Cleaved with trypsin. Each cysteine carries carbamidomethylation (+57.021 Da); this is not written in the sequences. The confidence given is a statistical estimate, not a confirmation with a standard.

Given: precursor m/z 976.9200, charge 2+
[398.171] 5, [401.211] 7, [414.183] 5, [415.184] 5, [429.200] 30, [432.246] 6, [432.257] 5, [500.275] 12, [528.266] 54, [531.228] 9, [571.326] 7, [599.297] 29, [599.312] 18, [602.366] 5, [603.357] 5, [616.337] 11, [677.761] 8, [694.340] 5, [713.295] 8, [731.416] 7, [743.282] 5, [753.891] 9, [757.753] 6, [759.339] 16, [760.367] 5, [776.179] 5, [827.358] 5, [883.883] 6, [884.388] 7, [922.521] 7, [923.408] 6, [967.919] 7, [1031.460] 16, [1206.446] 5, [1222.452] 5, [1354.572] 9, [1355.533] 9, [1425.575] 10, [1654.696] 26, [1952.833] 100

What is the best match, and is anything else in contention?
ADIEVACYGY[Phospho]EGIDAVK
Confidence: strong, 95%

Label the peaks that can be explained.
{"int EGID": 415.184, "b4": 429.200, "y4": 432.246, "a5": 500.275, "b5": 528.266, "b6": 599.297, "y11²⁺": 677.761, "y12²⁺": 713.295, "b7": 759.339, "y14²⁺": 827.358, "y15²⁺": 883.883, "y15²⁺ M+1": 884.388, "precursor-H2O²⁺": 967.919, "y9": 1031.460, "b10": 1222.452, "y12": 1425.575, "precursor": 1952.833}

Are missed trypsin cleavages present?
Missed sites: 0.

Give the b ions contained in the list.
b4, b5, b6, b7 and b10.

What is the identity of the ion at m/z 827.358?
The ion y14²⁺ accounts for m/z 827.358: the last 14 residues (EVACYGYEGIDAVK), charge 2+.